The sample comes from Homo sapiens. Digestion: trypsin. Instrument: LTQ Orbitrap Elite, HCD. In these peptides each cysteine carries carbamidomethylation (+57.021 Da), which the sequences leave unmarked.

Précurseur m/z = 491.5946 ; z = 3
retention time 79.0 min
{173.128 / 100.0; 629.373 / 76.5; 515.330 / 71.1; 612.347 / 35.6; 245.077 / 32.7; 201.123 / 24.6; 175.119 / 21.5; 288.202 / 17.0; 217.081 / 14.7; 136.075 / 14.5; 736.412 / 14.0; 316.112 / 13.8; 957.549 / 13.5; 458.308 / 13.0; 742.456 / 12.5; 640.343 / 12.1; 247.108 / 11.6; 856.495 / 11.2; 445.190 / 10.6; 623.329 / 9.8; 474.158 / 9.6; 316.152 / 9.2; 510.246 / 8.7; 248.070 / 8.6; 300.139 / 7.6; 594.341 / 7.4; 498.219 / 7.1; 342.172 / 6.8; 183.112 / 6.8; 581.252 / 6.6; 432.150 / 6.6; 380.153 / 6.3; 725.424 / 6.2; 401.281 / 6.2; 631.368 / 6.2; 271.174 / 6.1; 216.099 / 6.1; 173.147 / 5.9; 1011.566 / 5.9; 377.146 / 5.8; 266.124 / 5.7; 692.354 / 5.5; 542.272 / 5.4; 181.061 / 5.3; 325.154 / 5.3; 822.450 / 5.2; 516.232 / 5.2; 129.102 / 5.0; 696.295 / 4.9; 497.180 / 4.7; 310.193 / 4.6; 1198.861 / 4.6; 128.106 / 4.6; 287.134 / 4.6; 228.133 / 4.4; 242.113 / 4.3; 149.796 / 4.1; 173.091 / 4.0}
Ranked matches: {"SLDEATNLNGGLLR": "99%"}
PTMs: none
Calculated mass: 1471.7631 Da
Mass error: -0.7 ppm
Cleavages seen: 12 of 13
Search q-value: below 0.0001
Organism: Homo sapiens
Order not fixed by the main ion series: S1-L2
Matched peaks:
{173.128 / 100.0 <a2>; 629.373 / 76.5 <y6>; 515.330 / 71.1 <y5>; 612.347 / 35.6 <y6-NH3>; 245.077 / 32.7 <DE internal>; 201.123 / 24.6 <b2>; 175.119 / 21.5 <y1>; 288.202 / 17.0 <y2>; 217.081 / 14.7 <DE-CO internal>; 136.075 / 14.5 <none>; 736.412 / 14.0 <none>; 316.112 / 13.8 <DEA internal>; 957.549 / 13.5 <y9>; 458.308 / 13.0 <y4>; 742.456 / 12.5 <y7>; 640.343 / 12.1 <none>; 247.108 / 11.6 <none>; 856.495 / 11.2 <y8>; 445.190 / 10.6 <b4>; 623.329 / 9.8 <none>; 474.158 / 9.6 <none>; 316.152 / 9.2 <b3>; 510.246 / 8.7 <none>; 248.070 / 8.6 <none>; 300.139 / 7.6 <none>; 594.341 / 7.4 <none>; 498.219 / 7.1 <b5-H2O>; 342.172 / 6.8 <none>; 183.112 / 6.8 <b2-H2O>; 581.252 / 6.6 <none>; 432.150 / 6.6 <none>; 380.153 / 6.3 <none>; 725.424 / 6.2 <y7-NH3>; 401.281 / 6.2 <y3>; 631.368 / 6.2 <none>; 271.174 / 6.1 <y2-NH3>; 216.099 / 6.1 <TN internal>; 173.147 / 5.9 <none>; 1011.566 / 5.9 <y10-NH3>; 377.146 / 5.8 <none>; 266.124 / 5.7 <none>; 692.354 / 5.5 <none>; 542.272 / 5.4 <none>; 181.061 / 5.3 <none>; 325.154 / 5.3 <none>; 822.450 / 5.2 <none>; 516.232 / 5.2 <b5>; 129.102 / 5.0 <none>; 696.295 / 4.9 <none>; 497.180 / 4.7 <none>; 310.193 / 4.6 <none>; 1198.861 / 4.6 <none>; 128.106 / 4.6 <none>; 287.134 / 4.6 <ATN internal>; 228.133 / 4.4 <NL internal>; 242.113 / 4.3 <none>; 149.796 / 4.1 <none>; 173.091 / 4.0 <AT internal>}